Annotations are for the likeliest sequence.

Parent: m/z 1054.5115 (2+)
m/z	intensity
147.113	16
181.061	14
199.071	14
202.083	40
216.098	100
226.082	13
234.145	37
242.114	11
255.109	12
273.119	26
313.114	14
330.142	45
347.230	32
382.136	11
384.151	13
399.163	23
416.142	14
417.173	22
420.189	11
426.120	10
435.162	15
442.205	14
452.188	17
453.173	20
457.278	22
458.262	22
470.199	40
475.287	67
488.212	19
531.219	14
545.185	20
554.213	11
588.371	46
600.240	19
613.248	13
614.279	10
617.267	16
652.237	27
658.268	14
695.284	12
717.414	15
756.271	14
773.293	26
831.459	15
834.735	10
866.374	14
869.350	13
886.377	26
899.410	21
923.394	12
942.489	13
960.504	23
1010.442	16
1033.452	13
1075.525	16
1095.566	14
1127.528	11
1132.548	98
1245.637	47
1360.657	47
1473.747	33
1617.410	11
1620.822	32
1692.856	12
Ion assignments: 147.113 [y1+]; 199.071 [b2-NH3+]; 202.083 [internal NS]; 216.098 [b2+]; 234.145 [y2+]; 255.109 [internal NSA-H2O]; 273.119 [internal NSA]; 313.114 [b3-NH3+]; 330.142 [b3+]; 347.230 [y3+]; 399.163 [b4-H2O+]; 416.142 [internal GDEN]; 417.173 [b4+]; 420.189 [internal NSAF]; 457.278 [y4-H2O+]; 458.262 [y4-NH3+]; 470.199 [b5-H2O+]; 475.287 [y4+]; 488.212 [b5+]; 588.371 [y5+]; 617.267 [b6-H2O+]; 717.414 [y6+]; 831.459 [y7+]; 942.489 [y8-H2O+]; 960.504 [y8+]; 1075.525 [y9+]; 1132.548 [y10+]; 1245.637 [y11+]; 1360.657 [y12+]; 1473.747 [y13+]; 1620.822 [y14+]
First choice: SQNSAFLDIGDENEIQLSK (confidence 99%)
PTMs: none; Elemental formula: C89H142N24O35; Explained intensity: 67%; Observed mass: 2107.008 Da; Residues whose order the peaks leave open: S1-Q2

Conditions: Sample organism: Homo sapiens. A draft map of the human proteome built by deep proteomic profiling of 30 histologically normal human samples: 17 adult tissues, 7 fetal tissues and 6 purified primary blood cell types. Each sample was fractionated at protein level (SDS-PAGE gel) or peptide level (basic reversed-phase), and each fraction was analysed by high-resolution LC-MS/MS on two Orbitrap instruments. Sample details: clinical group: histologically normal; time: adult; material: pancreas; extract: basic reversed-phase peptide fractionation; method: basic reversed-phase fractionation, LTQ Orbitrap Elite; fraction: 04. Enzymatic digestion was performed using trypsin. Fragmentation | HCD.